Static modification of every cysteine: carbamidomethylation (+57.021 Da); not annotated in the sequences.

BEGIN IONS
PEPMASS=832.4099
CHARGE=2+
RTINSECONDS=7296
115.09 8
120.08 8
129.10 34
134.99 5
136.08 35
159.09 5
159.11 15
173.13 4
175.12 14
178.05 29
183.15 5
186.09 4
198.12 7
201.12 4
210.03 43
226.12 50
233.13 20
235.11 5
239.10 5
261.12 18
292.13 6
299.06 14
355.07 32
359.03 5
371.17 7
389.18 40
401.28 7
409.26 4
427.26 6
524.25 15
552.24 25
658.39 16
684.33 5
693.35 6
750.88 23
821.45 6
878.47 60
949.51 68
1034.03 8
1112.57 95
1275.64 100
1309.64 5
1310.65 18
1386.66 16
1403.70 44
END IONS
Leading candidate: YPQYYAGYQELLR
Match probability: 99%
Mods: none
Formula: C79H110N18O22
Precursor mass error: +0.6 ppm
Share of listed intensity explained: 72%
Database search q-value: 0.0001
Observed mass: 1662.805 Da
Residues the ladder does not order: Q9-E10
Annotated peaks: 136.08 imm(Y), 175.12 y1, 198.12 PQ-28 internal, 226.12 PQ internal, 233.13 a2, 235.11 YA internal, 261.12 b2, 292.13 QY internal, 371.17 b3-18, 389.18 b3, 401.28 y3, 524.25 a4, 552.24 b4, 658.39 y5, 693.35 y11-18(2+), 750.88 y12(2+), 821.45 y6, 878.47 y7, 949.51 y8, 1112.57 y9, 1275.64 y10, 1386.66 y11-17, 1403.70 y11

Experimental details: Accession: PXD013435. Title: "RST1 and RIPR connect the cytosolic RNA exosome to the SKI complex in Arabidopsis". The specimen is from Arabidopsis thaliana. Recorded for this sample: strain: Col-0; material: flower buds. Enzyme used for proteolysis: trypsin. Acquisition was done on Q Exactive.